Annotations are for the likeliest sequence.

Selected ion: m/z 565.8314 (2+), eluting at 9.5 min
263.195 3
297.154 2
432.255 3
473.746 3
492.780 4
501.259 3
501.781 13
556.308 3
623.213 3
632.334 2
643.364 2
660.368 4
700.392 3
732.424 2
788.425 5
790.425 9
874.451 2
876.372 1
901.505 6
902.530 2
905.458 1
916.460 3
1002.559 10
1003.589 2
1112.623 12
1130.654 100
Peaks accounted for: y_3 +REK = 432.26, y_5 +ID = 660.37, y_7 +GA = 788.43, y_8 +L = 901.51, y_9 +T = 1002.56, y_9++ = 501.78, b_9++ = 492.78, precursor = 1130.65
ID: KTLGAIDREK (confidence 99%)
Precursor error: +2.4 ppm | Explained intensity: 72% | Cleavages seen: 6 of 9 | Source protein: Acetyl-CoA C-acetyltransferase (SAMN05444388_104264, A0A1M5MQS3) | Neutral mass: 1129.648 Da | Residues whose order the peaks leave open: G4-A5, I6-D7, R8-E9

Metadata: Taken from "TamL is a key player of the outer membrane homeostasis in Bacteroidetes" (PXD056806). Species sampled: Flavobacterium johnsoniae. The sample: medium: CYE medium. Digestion of the proteins employed trypsin. MS instrument: timsTOF Pro.